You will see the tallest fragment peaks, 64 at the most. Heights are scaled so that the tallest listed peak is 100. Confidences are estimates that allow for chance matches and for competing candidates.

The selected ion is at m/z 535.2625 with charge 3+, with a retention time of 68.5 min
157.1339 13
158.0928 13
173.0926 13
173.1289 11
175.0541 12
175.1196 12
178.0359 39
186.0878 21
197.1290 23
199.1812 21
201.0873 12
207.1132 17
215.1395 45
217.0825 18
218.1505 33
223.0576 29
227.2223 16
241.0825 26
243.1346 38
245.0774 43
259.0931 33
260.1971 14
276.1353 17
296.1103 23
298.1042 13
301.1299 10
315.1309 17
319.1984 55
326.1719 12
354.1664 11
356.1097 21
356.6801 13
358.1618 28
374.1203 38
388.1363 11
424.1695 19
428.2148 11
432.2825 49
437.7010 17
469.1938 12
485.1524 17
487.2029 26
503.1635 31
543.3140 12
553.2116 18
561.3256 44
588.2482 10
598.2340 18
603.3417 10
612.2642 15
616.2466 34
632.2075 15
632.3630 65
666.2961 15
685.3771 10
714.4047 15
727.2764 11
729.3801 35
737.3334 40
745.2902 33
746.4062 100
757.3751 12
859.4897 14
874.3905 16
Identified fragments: 218.15: y2, 319.20: y3, 432.28: y4, 561.33: y5, 632.36: y6, 746.41: y7, 859.49: y8, 243.13: b2, 358.16: b3, 487.20: b4, 616.25: b5, 745.29: b6, 543.31: y5-H2O, 729.38: y7-NH3, 737.33: y13-NH3^2, 469.19: b4-H2O, 598.23: b5-H2O, 727.28: b6-H2O, 215.14: a2, 588.25: a5, 158.09: int NA-CO, 173.09: int TA, 186.09: int NA, 201.09: int AE, 217.08: int ED-CO, 241.08: int EE-H2O, 245.08: int ED, 259.09: int EE, 315.13: int NAE, 356.11: int EDE-H2O, 374.12: int EDE, 388.14: int EEE, 428.21: int EINA, 503.16: int EDEE
Interpretation: LEDEEEINAELTAK
Reliability: very strong
Modified residues: none; Precursor error: +2.0 ppm; Explained intensity: 67%; Bonds covered: 11 of 13; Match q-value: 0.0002; Residues whose order the peaks leave open: L1-E2, A13-K14

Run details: Taxon: Danio rerio. The protease here was trypsin. Tandem mass spectra were obtained by HCD.